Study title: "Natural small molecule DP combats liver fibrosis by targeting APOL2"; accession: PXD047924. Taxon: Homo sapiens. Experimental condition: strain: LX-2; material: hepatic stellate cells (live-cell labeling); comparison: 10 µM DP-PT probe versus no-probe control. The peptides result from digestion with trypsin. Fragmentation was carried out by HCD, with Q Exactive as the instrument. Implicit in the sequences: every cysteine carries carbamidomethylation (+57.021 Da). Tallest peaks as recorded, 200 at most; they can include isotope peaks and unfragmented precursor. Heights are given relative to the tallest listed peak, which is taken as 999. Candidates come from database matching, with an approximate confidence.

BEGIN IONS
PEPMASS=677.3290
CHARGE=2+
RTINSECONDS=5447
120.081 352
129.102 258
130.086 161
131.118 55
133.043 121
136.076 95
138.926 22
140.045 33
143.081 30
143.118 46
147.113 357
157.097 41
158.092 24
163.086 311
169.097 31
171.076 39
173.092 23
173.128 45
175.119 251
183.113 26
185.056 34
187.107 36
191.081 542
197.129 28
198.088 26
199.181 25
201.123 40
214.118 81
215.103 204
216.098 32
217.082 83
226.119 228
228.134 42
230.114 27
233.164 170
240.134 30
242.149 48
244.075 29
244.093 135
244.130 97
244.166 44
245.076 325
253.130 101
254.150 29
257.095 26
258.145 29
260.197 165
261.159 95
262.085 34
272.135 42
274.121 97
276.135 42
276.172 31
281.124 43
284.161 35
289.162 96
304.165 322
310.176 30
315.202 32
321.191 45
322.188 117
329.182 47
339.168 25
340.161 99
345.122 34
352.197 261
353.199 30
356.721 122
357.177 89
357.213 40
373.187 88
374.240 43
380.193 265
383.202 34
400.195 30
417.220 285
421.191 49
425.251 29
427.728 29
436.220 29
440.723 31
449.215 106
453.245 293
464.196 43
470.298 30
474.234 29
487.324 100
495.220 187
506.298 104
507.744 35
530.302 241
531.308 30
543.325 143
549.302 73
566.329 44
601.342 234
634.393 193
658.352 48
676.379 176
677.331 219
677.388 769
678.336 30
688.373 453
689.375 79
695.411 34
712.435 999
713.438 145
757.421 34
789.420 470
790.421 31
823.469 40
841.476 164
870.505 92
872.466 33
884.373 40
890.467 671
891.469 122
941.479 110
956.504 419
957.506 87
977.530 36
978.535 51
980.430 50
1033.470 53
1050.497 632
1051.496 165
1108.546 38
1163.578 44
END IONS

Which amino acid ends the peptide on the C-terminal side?
R, that is, arginine.

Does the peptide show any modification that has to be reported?
Yes, the peptide carries carbamylation on the N-terminus.

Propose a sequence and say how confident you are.
(carb)-FICTTSAIQNR (0.90)

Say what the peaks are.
[(120.081, "immonium F"), (133.043, "immonium C(cam)"), (158.092, "y1-NH3"), (163.086, "a1"), (175.119, "y1"), (191.081, "b1"), (272.135, "y2-NH3"), (276.172, "a2"), (289.162, "y2"), (304.165, "b2"), (400.195, "y3-NH3"), (417.220, "y3"), (464.196, "b3"), (530.302, "y4"), (531.308, "y4 isotope"), (601.342, "y5"), (677.331, "parent 2+"), (688.373, "y6"), (689.375, "y6 isotope"), (789.420, "y7"), (790.421, "y7 isotope"), (890.467, "y8"), (891.469, "y8 isotope"), (1033.470, "y9-NH3"), (1050.497, "y9"), (1051.496, "y9 isotope"), (1163.578, "y10")]

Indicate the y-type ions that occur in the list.
y1, y2, y3, y4, y5, y6, y7, y8, y9 and y10.

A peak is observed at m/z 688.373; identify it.
m/z 688.373 is identified as y6, representing the last 6 residues (SAIQNR), charge 1+.